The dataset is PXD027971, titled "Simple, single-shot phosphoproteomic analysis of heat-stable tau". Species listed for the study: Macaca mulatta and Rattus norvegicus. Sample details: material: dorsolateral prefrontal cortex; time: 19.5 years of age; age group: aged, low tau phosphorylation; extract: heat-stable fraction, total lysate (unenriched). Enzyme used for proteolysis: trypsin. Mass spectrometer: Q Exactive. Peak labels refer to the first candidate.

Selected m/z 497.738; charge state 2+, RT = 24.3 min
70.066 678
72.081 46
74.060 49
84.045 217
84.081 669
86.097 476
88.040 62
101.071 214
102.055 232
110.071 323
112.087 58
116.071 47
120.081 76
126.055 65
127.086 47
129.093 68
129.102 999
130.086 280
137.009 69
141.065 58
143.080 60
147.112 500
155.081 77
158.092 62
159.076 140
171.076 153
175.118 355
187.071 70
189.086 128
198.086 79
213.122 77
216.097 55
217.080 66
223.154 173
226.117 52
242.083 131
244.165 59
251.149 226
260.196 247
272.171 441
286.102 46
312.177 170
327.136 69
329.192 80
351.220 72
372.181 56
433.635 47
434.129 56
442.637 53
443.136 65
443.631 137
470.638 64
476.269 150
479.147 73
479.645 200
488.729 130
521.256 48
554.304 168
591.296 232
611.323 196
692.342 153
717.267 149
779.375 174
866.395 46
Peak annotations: y_1 +K 147.112, y_2 +L 260.196, y_4 +SE 476.269, y_5 +D 591.296, y_6 +T 692.342, y_7 +S 779.375, b_2 +QS 216.097, y_1-H2O 129.102, y_1-NH3 130.086, b_2-H2O 198.086, b_3-NH3 286.102, b_7-H2O 717.267, a_1 101.071, p-H2O++ 488.729, immonium T 74.060, immonium E-H2O 84.045, immonium K-NH3 84.081, immonium L/I 86.097, immonium D 88.040, immonium E 102.055
Likeliest peptide: QSSTDSELK, very high, 99%
Elemental formula: C39H67N11O19
Cleavages seen: 6 of 8
Order not shown by the fragments: Q1-S2, S6-E7